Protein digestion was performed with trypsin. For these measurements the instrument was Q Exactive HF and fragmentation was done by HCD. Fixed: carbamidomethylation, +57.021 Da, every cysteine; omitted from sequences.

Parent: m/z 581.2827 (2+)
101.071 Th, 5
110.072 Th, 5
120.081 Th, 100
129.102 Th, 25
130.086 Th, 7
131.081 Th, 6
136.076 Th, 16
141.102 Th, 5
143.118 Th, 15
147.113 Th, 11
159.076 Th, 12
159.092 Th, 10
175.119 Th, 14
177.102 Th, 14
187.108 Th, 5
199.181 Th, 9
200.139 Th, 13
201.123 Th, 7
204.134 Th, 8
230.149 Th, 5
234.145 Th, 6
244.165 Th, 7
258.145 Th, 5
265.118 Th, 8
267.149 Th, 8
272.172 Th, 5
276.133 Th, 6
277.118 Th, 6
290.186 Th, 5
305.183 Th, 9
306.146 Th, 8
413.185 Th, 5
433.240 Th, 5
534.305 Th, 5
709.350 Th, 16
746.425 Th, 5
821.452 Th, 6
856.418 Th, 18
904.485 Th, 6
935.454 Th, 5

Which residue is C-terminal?
Lysine, written K.

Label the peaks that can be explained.
147.113 (y_1), 234.145 (y_2), 305.183 (y_3), 433.240 (y_4), 709.350 (y_6), 856.418 (y_7), 159.076 (b_2), 306.146 (b_3), 129.102 (y_1-H2O), 130.086 (y_1-NH3), 131.081 (a_2), 276.133 (int FQ), 277.118 (int FE), 101.071 (Q immonium), 120.081 (F immonium)

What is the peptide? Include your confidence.
TGFFEFQASK
Chance of being right: 0.99

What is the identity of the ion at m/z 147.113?
m/z 147.113 is y_1: the last residue (K), charge 1+.